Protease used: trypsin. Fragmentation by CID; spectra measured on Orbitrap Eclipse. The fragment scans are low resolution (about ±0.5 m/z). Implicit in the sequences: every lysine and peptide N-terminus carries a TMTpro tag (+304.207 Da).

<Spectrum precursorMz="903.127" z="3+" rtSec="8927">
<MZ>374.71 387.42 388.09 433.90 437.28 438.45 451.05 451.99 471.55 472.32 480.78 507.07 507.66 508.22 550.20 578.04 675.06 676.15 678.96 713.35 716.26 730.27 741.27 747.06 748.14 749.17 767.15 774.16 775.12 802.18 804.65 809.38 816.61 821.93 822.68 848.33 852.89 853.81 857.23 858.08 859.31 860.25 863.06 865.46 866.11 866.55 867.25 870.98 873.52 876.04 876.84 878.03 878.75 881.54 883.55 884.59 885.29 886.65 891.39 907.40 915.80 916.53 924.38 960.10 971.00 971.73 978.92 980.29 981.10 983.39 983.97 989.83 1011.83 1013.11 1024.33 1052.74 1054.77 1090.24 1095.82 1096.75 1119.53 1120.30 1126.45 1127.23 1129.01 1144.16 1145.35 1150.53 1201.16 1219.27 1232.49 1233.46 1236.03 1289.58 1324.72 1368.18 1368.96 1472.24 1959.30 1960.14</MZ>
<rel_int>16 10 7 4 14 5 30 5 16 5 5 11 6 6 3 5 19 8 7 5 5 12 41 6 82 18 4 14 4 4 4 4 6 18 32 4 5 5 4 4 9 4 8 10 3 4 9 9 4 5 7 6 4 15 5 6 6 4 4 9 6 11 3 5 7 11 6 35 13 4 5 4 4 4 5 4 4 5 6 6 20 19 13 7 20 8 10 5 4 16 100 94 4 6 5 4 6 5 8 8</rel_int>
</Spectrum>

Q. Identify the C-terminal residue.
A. K, lysine.

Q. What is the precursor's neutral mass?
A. The neutral mass is 2706.359 Da, from (m/z − 1.00728) × 3.

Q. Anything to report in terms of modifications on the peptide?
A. Modifications to report: none.

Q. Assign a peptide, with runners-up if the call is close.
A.
- SWYPYDQLDEETQPTVK (99%)

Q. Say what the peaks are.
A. 451.05: y1 | 748.14: y4 | 374.71: y4++ | 983.97: y14++ | 578.04: b2 | 741.27: b3 | 865.46: b11++ | 916.53: b12++ | 980.29: b13++ | 1129.01: b16++ | 730.27: y4-H2O | 859.31: y5-NH3 | 907.40: b12-H2O++ | 971.73: b13-H2O++ or b13-NH3++ | 451.99: y1 isotope | 749.17: y4 isotope | 860.25: y5-NH3 isotope